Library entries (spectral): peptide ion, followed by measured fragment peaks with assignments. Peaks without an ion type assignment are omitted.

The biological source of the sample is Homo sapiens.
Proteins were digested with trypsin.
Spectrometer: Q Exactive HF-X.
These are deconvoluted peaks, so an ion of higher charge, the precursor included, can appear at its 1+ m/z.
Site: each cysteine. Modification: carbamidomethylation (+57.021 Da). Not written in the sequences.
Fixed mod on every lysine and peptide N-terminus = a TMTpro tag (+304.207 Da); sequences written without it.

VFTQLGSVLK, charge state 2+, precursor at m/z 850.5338
305.214=40 cleaved tag
376.288=42 a1
404.284=100 b1
451.321=82 y1
551.353=39 b2
564.405=48 y2
652.400=28 b3
663.474=18 y3
750.507=18 y4
780.460=54 b4
807.527=46 y5
893.543=35 b5
920.612=26 y6
950.565=19 b6
1019.586=17 b7-H2O
1037.597=27 b7
1048.670=17 y7
1118.655=20 b8-H2O
1136.665=19 b8
1149.717=14 y8
1249.751=18 b9
1296.787=17 y9
1700.065=69 precursor
Conf.: 0.99

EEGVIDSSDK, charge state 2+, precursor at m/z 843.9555
305.214=43 cleaved tag
406.262=32 a1
434.257=55 b1
451.320=100 y1
535.304=8 a2
563.300=36 b2
566.347=19 y2
620.322=45 b3
653.379=19 y3
691.396=35 a4
719.390=74 b4
740.411=87 y4
832.474=39 b5
855.439=43 y5
947.501=89 b6
968.525=34 y6
1034.532=16 b7
1124.612=19 y8
1236.591=37 b9
1253.655=11 y9
Conf.: 0.99